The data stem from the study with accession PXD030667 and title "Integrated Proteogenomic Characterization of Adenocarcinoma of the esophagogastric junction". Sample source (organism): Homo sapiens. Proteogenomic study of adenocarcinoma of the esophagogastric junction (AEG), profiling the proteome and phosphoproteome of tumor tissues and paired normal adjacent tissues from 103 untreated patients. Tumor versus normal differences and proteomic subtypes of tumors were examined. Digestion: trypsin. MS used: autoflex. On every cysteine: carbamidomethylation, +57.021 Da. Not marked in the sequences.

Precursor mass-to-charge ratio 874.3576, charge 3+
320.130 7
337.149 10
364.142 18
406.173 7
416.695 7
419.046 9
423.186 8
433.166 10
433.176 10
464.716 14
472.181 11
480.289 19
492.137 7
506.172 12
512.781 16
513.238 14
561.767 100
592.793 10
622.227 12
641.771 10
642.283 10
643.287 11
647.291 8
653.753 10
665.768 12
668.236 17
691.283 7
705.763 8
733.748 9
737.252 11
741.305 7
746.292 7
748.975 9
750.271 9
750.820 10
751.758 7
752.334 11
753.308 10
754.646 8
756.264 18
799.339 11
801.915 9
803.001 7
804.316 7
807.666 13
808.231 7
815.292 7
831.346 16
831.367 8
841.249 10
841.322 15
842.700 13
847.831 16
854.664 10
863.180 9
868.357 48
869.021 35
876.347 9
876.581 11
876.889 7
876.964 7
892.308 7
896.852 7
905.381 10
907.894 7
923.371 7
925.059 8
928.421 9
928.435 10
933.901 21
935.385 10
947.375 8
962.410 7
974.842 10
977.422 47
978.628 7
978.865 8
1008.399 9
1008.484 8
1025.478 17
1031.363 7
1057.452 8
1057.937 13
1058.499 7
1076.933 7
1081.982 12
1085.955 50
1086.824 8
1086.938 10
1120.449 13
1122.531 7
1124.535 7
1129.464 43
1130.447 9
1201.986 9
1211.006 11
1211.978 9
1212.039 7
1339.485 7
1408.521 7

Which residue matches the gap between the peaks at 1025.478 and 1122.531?
The interval measures 97.053 and matches proline (P), residue mass 97.053.

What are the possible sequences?
EAYSGCSGPVDSECPPPPSS(+79.97)PVHK 95%

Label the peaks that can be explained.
{"433.176": "b4-H2O", "464.716": "y8 2+", "480.289": "y4", "492.137": "internal-DSEC", "512.781": "y10-H3PO4 2+", "513.238": "y9 2+", "561.767": "y10 2+", "592.793": "y11-H3PO4 2+", "647.291": "y5", "668.236": "b6", "737.252": "b7-H2O", "741.305": "y13-NH3 2+", "753.308": "y21 3+", "807.666": "y22 3+", "831.346": "y23 3+", "831.367": "y7", "868.357": "p-H2O 3+", "905.381": "y16 2+", "928.435": "y8", "933.901": "y17 2+", "977.422": "y18 2+", "1008.399": "b10", "1025.478": "y9", "1057.452": "y19 2+", "1076.933": "y20-H2O 2+", "1085.955": "y20 2+", "1120.449": "y21-H2O 2+", "1122.531": "y10", "1129.464": "y21 2+", "1201.986": "y22-H2O 2+", "1211.006": "y22 2+", "1339.485": "b13"}